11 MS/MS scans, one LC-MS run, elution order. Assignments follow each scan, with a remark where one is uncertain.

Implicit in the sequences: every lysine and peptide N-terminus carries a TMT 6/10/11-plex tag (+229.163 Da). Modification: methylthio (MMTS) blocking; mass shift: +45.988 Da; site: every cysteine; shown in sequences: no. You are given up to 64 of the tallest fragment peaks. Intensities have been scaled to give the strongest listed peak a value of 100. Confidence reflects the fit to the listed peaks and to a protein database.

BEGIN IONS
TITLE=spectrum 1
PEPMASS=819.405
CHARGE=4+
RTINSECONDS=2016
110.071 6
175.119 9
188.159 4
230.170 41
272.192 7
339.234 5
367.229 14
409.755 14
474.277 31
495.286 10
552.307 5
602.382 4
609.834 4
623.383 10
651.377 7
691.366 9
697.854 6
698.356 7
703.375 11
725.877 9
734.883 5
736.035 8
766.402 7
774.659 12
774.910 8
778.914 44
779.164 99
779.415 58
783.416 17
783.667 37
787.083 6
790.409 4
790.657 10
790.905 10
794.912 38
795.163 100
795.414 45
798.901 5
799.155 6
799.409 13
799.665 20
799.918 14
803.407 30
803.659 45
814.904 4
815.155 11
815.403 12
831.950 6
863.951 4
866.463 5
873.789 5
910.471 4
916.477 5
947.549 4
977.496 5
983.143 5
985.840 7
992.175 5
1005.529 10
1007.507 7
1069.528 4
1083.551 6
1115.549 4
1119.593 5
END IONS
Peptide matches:
1. HQGVM[+15.9949]VGMGQKDCYVGDEAQSKR picked at isotope +2	40%
2. HQGVM[+15.9949]VGMGQ[+0.9840]KDCYVGDEAQSKR picked at isotope +1	25%
3. HQGVMVGM[+15.9949]GQKDCYVGDEAQSKR picked at isotope +2	25%
Fragment ions, assuming the first: 175.119 [y1] | 409.755 [y5++] | 947.549 [y6] | 474.277 [y6++] | 1119.593 [y8] | 609.834 [y9++] | 691.366 [y10++] | 367.229 [b1] | 495.286 [b2] | 552.307 [b3] | 651.377 [b4] | 602.382 [y3-NH3] | 339.234 [a1] | 623.383 [a4] | 110.071 [immonium H] | 230.170 [tag ion]

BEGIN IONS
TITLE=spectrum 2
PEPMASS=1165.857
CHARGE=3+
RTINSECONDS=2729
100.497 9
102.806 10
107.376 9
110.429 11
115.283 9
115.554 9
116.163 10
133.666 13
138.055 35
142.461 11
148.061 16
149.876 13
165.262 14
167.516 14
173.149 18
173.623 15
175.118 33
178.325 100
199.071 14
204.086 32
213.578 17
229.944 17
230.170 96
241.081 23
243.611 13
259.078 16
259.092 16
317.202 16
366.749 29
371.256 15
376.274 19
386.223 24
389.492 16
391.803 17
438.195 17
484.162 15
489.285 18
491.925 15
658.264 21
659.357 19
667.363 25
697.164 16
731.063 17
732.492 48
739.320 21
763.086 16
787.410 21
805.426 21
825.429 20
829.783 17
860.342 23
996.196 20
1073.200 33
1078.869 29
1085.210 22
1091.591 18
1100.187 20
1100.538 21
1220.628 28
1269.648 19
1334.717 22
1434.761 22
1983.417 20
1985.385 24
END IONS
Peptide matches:
1. SS[+79.9663]SSVQLM[+15.9949]ES[+79.9663]SESTNTTIEDEDTKVR picked at isotope +1	20%
2. SS[+79.9663]SSVQLM[+15.9949]ESS[+79.9663]ESTNTTIEDEDTKVR picked at isotope +1	15%
3. SS[+79.9663]SSVQLM[+15.9949]ESSES[+79.9663]TNTTIEDEDTKVR picked at isotope +1	15%
4. SS[+79.9663]SSVQLM[+15.9949]ESSEST[+79.9663]NTTIEDEDTKVR picked at isotope +1	10%
The fragments leave the site open.
Fragment ions, assuming the first: 175.118 [y1] | 732.492 [y4] | 366.749 [y4++] | 1091.591 [y7] | 1220.628 [y8] | 667.363 [y9++] | 1434.761 [y10] | 825.429 [y12++] | 317.202 [b1] | 658.264 [b4] | 386.223 [b2-H3PO4] | 659.357 [b5-H3PO4] | 739.320 [b5-H2O] | 787.410 [b6-H3PO4] | 230.170 [tag ion]

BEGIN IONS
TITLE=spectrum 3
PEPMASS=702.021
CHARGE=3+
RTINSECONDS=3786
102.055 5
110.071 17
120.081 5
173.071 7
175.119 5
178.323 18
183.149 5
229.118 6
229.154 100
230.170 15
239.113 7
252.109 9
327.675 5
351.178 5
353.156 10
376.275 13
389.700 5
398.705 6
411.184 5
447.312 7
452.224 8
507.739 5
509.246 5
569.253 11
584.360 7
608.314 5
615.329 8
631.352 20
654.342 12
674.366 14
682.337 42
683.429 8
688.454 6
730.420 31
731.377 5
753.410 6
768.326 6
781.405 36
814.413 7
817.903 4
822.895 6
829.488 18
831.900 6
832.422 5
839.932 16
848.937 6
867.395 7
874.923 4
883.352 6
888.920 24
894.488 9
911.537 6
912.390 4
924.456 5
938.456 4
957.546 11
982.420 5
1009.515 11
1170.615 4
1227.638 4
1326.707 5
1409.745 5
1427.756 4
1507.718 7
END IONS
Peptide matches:
1. T[+79.9663]TGIVLDSGDGVTHNVPI	80%
2. TT[+79.9663]GIVLDSGDGVTHNVPI	15%
The fragments leave the site open.
Fragment ions, assuming the first: 229.154 [y2] | 411.184 [b1] | 569.253 [b3] | 682.337 [b4] | 781.405 [b5] | 894.488 [b6] | 1009.515 [b7] | 831.900 [b14++] | 888.920 [b15++] | 938.456 [b16++] | 584.360 [b4-H3PO4] | 683.429 [b5-H3PO4] | 911.537 [b7-H3PO4] | 1170.615 [b10-H3PO4] | 1227.638 [b11-H3PO4] | 1326.707 [b12-H3PO4] | 1427.756 [b13-H3PO4] | 1507.718 [b13-H2O] | 822.895 [b14-H2O++] | 839.932 [b15-H3PO4++] | 654.342 [a4] | 753.410 [a5] | 229.118 [int(LD)] | 239.113 [int(TH)] | 252.109 [int(HN)] | 351.178 [int(HNV)] | 353.156 [int(THN)] | 452.224 [int(VTHN)] | 110.071 [immonium H] | 230.170 [tag ion]

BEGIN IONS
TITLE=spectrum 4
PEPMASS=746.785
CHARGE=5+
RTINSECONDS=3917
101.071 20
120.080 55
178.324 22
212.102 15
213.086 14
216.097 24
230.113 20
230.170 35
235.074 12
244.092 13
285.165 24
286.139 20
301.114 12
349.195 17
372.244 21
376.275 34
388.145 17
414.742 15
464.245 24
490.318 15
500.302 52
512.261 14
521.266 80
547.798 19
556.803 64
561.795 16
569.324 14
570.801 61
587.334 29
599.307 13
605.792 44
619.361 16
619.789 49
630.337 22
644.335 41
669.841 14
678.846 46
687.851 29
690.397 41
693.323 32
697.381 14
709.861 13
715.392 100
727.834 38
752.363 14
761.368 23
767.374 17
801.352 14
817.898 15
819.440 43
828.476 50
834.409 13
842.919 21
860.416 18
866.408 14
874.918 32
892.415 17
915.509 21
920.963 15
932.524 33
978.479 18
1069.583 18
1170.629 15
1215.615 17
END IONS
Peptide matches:
1. AAQSQLSQGDLVVAIDGVNTDTM[+15.9949]THLEAQ[+0.9840]NK	95%
Matched intensity: 44%
Fragment ions: 376.275 [y1] | 490.318 [y2] | 619.361 [y3] | 690.397 [y4] | 819.440 [y5] | 932.524 [y6] | 1069.583 [y7] | 1170.629 [y8] | 709.861 [y10++] | 767.374 [y11++] | 817.898 [y12++] | 874.918 [y13++] | 372.244 [b2] | 500.302 [b3] | 587.334 [b4] | 715.392 [b5] | 828.476 [b6] | 915.509 [b7] | 1215.615 [b10] | 842.919 [y13-CH4SO++] | 866.408 [y13-NH3++] | 569.324 [b4-H2O] | 697.381 [b5-H2O] | 286.139 [int(GDL)] | 301.114 [int(QGD)] | 388.145 [int(SQGD)] | 101.071 [immonium Q] | 230.170 [tag ion]

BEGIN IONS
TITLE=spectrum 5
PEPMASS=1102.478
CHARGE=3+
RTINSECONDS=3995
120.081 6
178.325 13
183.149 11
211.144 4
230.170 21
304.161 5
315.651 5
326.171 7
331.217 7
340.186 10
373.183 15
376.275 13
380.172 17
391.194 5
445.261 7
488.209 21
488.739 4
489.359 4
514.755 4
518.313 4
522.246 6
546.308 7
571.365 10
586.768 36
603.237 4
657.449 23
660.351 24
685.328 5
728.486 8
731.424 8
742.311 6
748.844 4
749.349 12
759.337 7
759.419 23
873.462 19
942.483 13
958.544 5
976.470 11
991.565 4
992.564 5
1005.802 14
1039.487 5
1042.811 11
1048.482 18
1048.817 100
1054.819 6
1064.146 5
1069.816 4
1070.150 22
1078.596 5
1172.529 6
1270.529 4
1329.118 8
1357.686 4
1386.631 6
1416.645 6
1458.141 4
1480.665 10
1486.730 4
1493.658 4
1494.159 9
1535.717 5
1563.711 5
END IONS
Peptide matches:
1. TNTNVNCPIECFMPLDVQADRDDSRE picked at isotope +2	65%
2. TNTNVNCPIECFMPLDVQ[+0.9840]ADRDDSRE picked at isotope +1	25%
A deamidated peptide is hard to tell from a heavier isotope of the unmodified one.
Fragment ions, assuming the first: 304.161 [y2] | 391.194 [y3] | 331.217 [b1] | 445.261 [b2] | 546.308 [b3] | 660.351 [b4] | 759.419 [b5] | 873.462 [b6] | 373.183 [y3-H2O] | 488.209 [y4-H2O] | 603.237 [y5-H2O] | 759.337 [y6-H2O] | 380.172 [y6-H2O++] | 1172.529 [y10-H2O] | 586.768 [y10-H2O++] | 749.349 [y13-H2O++] | 518.313 [a3] | 731.424 [a5] | 326.171 [int(PLD)] | 340.186 [int(PIE)] | 120.081 [immonium F] | 230.170 [tag ion]

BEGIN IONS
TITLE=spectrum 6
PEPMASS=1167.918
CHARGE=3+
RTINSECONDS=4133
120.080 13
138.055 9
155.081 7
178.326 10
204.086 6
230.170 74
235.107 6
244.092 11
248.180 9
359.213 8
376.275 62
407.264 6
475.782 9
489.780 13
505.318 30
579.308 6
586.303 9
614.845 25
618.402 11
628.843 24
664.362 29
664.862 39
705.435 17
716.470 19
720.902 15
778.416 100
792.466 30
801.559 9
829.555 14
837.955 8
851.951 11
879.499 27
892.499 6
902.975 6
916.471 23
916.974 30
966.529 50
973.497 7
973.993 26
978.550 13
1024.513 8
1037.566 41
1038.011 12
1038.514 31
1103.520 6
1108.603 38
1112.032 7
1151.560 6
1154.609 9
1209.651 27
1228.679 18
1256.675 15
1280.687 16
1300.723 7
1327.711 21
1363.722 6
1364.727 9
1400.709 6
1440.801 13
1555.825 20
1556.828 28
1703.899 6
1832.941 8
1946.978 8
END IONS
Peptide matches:
1. EKLCYVALDFEQEM[+15.9949]ATAASSSSLEK picked at isotope +2	65%
2. EKLCYVALDFEQ[+0.9840]EM[+15.9949]ATAASSSSLEK picked at isotope +1	35%
A deamidated peptide is hard to tell from a heavier isotope of the unmodified one.
Fragment ions, assuming the first: 376.275 [y1] | 505.318 [y2] | 618.402 [y3] | 705.435 [y4] | 792.466 [y5] | 879.499 [y6] | 966.529 [y7] | 1037.566 [y8] | 1108.603 [y9] | 1209.651 [y10] | 1280.687 [y11] | 359.213 [b1] | 716.470 [b2] | 829.555 [b3] | 978.550 [b4] | 489.780 [b4++] | 1363.722 [y12-CH4SO] | 801.559 [a3] | 120.080 [immonium F] | 230.170 [tag ion] | 1364.727 [y12-CH4SO iso1]

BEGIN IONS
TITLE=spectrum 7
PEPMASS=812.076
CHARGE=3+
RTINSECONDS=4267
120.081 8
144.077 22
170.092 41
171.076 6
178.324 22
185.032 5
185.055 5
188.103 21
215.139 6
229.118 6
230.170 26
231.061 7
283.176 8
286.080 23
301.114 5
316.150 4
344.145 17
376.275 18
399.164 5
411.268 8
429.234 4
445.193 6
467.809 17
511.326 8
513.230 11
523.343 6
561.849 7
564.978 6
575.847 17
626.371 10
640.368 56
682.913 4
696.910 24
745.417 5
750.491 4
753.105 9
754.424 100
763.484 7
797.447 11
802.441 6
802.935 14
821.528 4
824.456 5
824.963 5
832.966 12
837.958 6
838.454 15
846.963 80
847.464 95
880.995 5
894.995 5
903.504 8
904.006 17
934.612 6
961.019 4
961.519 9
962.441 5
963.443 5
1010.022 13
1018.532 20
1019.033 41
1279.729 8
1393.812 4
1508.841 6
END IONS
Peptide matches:
1. YKAISEELDNALNDIT[+79.9663]S	95%
Matched intensity: 56%
Fragment ions: 750.491 [b2] | 821.528 [b3] | 411.268 [b3++] | 934.612 [b4] | 467.809 [b4++] | 511.326 [b5++] | 575.847 [b6++] | 1279.729 [b7] | 640.368 [b7++] | 696.910 [b8++] | 754.424 [b9++] | 846.963 [b11++] | 903.504 [b12++] | 745.417 [b9-H2O++] | 802.441 [b10-H2O++] | 802.935 [b10-NH3++] | 837.958 [b11-H2O++] | 838.454 [b11-NH3++] | 894.995 [b12-NH3++] | 229.118 [int(LD)] | 301.114 [int(DNA)] | 230.170 [tag ion] | 847.464 [b11++ iso1] | 904.006 [b12++ iso1]

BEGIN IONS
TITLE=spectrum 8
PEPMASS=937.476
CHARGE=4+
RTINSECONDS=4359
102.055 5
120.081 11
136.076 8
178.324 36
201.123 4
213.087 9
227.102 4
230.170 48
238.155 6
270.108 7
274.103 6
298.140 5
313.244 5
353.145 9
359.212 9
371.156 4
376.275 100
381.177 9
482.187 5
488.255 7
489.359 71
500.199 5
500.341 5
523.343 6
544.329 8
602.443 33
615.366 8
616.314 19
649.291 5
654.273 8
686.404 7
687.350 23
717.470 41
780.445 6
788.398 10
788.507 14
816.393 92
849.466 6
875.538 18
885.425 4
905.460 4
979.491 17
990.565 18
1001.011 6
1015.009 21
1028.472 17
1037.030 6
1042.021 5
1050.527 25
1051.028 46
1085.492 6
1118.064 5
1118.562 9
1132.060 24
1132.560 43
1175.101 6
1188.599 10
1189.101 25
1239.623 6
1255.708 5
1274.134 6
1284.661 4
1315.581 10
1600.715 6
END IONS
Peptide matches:
1. EEQAEPDGTEVADKAAYLT[+79.9663]SLN[+0.9840]SADLLK	85%
Matched intensity: 82%
Fragment ions: 376.275 [y1] | 489.359 [y2] | 602.443 [y3] | 717.470 [y4] | 788.507 [y5] | 875.538 [y6] | 990.565 [y7] | 359.212 [b1] | 488.255 [b2] | 616.314 [b3] | 687.350 [b4] | 816.393 [b5] | 1028.472 [b7] | 1085.492 [b8] | 1315.581 [b10] | 1600.715 [b13] | 979.491 [b14++] | 1015.009 [b15++] | 1050.527 [b16++] | 1132.060 [b17++] | 1188.599 [b18++] | 1042.021 [b16-NH3++] | 788.398 [a5] | 201.123 [int(SL)] | 213.087 [int(PD)] | 227.102 [int(EP)] | 270.108 [int(PDG)] | 274.103 [int(DGT)] | 298.140 [int(AEP)] | 371.156 [int(PDGT)] | 500.199 [int(PDGTE)] | 500.341 [int(KAA)] | 544.329 [int(ADK)] | 615.366 [int(ADKA)] | 102.055 [immonium E] | 136.076 [immonium Y] | 230.170 [tag ion] | 1051.028 [b16++ iso1] | 1132.560 [b17++ iso1] | 1189.101 [b18++ iso1]

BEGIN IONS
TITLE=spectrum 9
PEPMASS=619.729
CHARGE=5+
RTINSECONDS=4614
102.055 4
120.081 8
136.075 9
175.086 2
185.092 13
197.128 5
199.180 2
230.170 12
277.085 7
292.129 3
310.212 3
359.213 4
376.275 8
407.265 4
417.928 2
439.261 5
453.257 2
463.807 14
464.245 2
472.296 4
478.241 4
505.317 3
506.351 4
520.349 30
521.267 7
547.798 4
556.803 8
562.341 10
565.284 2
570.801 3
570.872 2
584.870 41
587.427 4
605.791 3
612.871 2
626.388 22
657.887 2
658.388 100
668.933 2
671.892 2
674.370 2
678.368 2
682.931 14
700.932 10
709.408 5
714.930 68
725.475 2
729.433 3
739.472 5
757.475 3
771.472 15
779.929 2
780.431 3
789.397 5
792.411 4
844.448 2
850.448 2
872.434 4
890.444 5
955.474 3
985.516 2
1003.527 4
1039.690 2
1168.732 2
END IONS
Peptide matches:
1. ELW[+15.9949]DTLYQLETDKFEFGEK	40%
Fragment ions: 376.275 [y1] | 505.317 [y2] | 562.341 [y3] | 709.408 [y4] | 985.516 [y6] | 671.892 [y7++] | 779.929 [y9++] | 844.448 [y10++] | 359.213 [b1] | 472.296 [b2] | 674.370 [b3] | 789.397 [b4] | 890.444 [b5] | 1003.527 [b6] | 872.434 [b5-H2O] | 102.055 [immonium E] | 120.081 [immonium F] | 136.075 [immonium Y] | 230.170 [tag ion] | 780.431 [y9++ iso1]

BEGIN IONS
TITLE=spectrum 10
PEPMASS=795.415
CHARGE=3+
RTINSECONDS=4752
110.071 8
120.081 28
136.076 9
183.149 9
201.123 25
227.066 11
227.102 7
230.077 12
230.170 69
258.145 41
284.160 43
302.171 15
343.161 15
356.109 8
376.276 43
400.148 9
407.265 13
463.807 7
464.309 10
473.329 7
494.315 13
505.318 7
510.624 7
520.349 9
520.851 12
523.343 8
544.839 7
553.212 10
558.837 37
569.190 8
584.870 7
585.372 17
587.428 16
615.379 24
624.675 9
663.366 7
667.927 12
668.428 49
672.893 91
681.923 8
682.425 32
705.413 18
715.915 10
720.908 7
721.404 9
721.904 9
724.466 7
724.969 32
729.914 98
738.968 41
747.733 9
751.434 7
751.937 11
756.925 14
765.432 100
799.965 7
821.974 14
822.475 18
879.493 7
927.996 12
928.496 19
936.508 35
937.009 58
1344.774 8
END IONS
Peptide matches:
1. KAISEELDNALNDITS[+79.9663]L	75%
2. KAISEELDNALNDIT[+79.9663]SL	25%
The fragments leave the site open.
Fragment ions, assuming the first: 400.148 [y3] | 587.428 [b1] | 494.315 [b5++] | 558.837 [b6++] | 615.379 [b7++] | 1344.774 [b8] | 672.893 [b8++] | 729.914 [b9++] | 765.432 [b10++] | 821.974 [b11++] | 936.508 [b13++] | 201.123 [y2-H3PO4] | 302.171 [y3-H3PO4] | 720.908 [b9-H2O++] | 721.404 [b9-NH3++] | 756.925 [b10-NH3++] | 927.996 [b13-NH3++] | 343.161 [int(LDN)] | 230.170 [tag ion] | 721.904 [b9-NH3++ iso1] | 822.475 [b11++ iso1] | 928.496 [b13-NH3++ iso1] | 937.009 [b13++ iso1]

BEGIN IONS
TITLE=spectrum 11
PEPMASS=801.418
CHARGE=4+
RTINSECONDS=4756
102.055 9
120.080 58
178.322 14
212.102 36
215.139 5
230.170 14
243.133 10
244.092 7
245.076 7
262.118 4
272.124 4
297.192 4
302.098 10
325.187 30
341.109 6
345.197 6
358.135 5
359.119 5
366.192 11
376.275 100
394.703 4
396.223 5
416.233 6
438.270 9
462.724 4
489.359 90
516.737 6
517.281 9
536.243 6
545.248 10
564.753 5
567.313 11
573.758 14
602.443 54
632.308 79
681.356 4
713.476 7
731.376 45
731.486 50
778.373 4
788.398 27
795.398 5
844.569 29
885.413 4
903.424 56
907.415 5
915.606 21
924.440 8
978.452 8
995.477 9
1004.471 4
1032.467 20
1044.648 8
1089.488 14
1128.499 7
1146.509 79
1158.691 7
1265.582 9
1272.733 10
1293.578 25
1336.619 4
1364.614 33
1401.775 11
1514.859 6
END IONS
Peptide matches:
1. DATN[+0.9840]VGDEGGFAPNILENNEALELLK	99%
Matched intensity: 90%
Fragment ions: 376.275 [y1] | 489.359 [y2] | 602.443 [y3] | 731.486 [y4] | 844.569 [y5] | 915.606 [y6] | 1044.648 [y7] | 1158.691 [y8] | 1272.733 [y9] | 1401.775 [y10] | 1514.859 [y11] | 345.197 [b1] | 416.233 [b2] | 517.281 [b3] | 632.308 [b4] | 731.376 [b5] | 788.398 [b6] | 903.424 [b7] | 1032.467 [b8] | 1089.488 [b9] | 1146.509 [b10] | 1293.578 [b11] | 1364.614 [b12] | 713.476 [y4-H2O] | 885.413 [b7-H2O] | 1128.499 [b10-H2O] | 1004.471 [a8] | 1265.582 [a11] | 1336.619 [a12] | 212.102 [int(PN)] | 215.139 [int(LE-CO)] | 243.133 [int(LE)] | 244.092 [int(EN)] | 245.076 [int(DE)] | 262.118 [int(GGF)] | 272.124 [int(N[+0.9840]VG)] | 302.098 [int(GDE)] | 325.187 [int(PNI)] | 358.135 [int(ENN)] | 359.119 [int(GDEG)] | 396.223 [int(APNI)] | 438.270 [int(PNIL)] | 567.313 [int(PNILE)] | 681.356 [int(PNILEN)] | 102.055 [immonium E] | 120.080 [immonium F] | 230.170 [tag ion]

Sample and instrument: The sample originates from Mus musculus. Sample details: strain: C57BL/6J; material: quadriceps muscle; extract: TiO2 phosphopeptide enrichment (acetyl-lysine flow-through); sex: female; mixed groups: young, aged, aged + Corylin, pooled reference. Enzymatic digestion was performed using trypsin. The instrument used was Orbitrap Fusion Lumos.